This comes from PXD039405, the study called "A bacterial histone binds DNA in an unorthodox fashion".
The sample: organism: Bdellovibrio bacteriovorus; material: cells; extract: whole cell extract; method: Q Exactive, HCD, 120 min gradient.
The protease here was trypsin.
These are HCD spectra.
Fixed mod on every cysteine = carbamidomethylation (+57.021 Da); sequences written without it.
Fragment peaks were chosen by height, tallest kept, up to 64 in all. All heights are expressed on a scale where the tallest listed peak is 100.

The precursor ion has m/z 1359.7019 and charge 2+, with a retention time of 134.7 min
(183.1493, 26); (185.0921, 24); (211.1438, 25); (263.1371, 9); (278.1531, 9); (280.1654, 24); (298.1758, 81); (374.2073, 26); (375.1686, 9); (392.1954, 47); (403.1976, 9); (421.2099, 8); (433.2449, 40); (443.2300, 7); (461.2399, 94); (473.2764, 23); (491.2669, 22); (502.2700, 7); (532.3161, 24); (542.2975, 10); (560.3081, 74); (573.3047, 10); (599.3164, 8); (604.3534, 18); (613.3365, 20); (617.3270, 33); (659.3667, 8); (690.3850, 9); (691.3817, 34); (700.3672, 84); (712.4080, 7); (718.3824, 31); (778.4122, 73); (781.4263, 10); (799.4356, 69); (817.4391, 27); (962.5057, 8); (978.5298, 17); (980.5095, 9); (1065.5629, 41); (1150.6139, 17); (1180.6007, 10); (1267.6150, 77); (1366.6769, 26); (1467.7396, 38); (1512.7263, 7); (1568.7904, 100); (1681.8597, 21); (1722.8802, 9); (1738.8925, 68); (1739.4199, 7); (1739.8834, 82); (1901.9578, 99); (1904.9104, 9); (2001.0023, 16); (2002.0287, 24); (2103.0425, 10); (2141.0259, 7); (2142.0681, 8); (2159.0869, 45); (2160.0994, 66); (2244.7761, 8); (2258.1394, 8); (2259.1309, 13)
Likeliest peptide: SPIYVGTVYGITTVSDSSISSLVNMK
Estimated confidence: 99%
Monoisotopic mass: 2717.3833 Da | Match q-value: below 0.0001 | From protein: Prepilin-type N-terminal cleavage/methylation domain-containing protein (Bd2210, Q6ML13) | Location: 198-223 | Species: Bdellovibrio bacteriovorus | Neutral mass: 2717.389 Da | Order taken from the database: S1-P2, S18-I19, M25-K26
What each peak is:
y15: 1568.7904
y18: 1901.9578
b4: 461.2399
b7-H2O: 700.3672
y17 iso1: 1739.8834
b3: 298.1758
y12: 1267.6150
b5: 560.3081
y7: 778.4122
b8-H2O: 799.4356
y17: 1738.8925
y21 iso1: 2160.0994
y3: 392.1954
y21: 2159.0869
y10: 1065.5629
a4: 433.2449
y14: 1467.7396
y6: 691.3817
b6: 617.3270
b7: 718.3824
b8: 817.4391
internal PIY: 374.2073
y13: 1366.6769
internal PI-CO: 183.1493
internal PI: 211.1438
b2: 185.0921
a5: 532.3161
b3-H2O: 280.1654
internal PIYV: 473.2764
y4: 491.2669
y16: 1681.8597
y5: 604.3534
b11: 1150.6139
y9: 978.5298
y19: 2001.0023
y22 iso1: 2259.1309
b5-H2O: 542.2975
y11: 1180.6007
y3-NH3: 375.1686
a7: 690.3850
b9: 980.5095
internal YV: 263.1371
y2: 278.1531
b17-H2O: 1722.8802
internal YVGT: 421.2099
y22: 2258.1394
b6-H2O: 599.3164
y21-NH3: 2142.0681
b9-H2O: 962.5057
b4-H2O: 443.2300